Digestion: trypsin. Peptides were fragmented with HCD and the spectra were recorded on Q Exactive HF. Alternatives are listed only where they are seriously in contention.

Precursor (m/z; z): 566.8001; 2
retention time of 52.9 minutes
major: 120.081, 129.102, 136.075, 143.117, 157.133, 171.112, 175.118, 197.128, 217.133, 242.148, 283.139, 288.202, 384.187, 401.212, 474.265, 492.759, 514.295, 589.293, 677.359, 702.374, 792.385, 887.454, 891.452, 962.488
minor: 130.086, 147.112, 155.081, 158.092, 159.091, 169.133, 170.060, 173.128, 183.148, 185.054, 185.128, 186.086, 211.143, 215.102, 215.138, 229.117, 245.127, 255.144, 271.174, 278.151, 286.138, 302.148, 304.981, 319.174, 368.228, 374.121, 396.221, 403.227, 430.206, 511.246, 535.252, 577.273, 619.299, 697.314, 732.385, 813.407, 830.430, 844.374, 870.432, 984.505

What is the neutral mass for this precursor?
In daltons, 1131.586, from (m/z − 1.00728) × 2.

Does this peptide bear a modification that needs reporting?
None to report.

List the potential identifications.
GIAVDYLPER
Assignment confidence: confident
Not ruled out: none

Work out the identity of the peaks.
175.118 is y1 | 401.212 is y3 | 514.295 is y4 | 677.359 is y5 | 792.385 is y6 | 891.452 is y7 | 962.488 is y8 | 171.112 is b2 | 242.148 is b3 | 619.299 is b6 | 732.385 is b7 | 158.092 is y1-NH3 | 384.187 is y3-NH3 | 143.117 is a2 | 157.133 is IA-CO internal | 183.148 is LP-CO internal | 185.128 is IA internal | 211.143 is LP internal | 215.102 is VD internal | 286.138 is AVD internal | 136.075 is immonium Y

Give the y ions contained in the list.
y1, y3, y4, y5, y6, y7 and y8.

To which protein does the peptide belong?
Prolyl 4-hydroxylase subunit alpha-1 (P4ha1, Q60715), residues 277 to 286.

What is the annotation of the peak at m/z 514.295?
The signal at m/z 514.295 corresponds to y4, namely the last 4 residues (LPER), charge 1+.

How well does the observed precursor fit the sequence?
m/z (calc) = 566.8035; error = -6.0 ppm.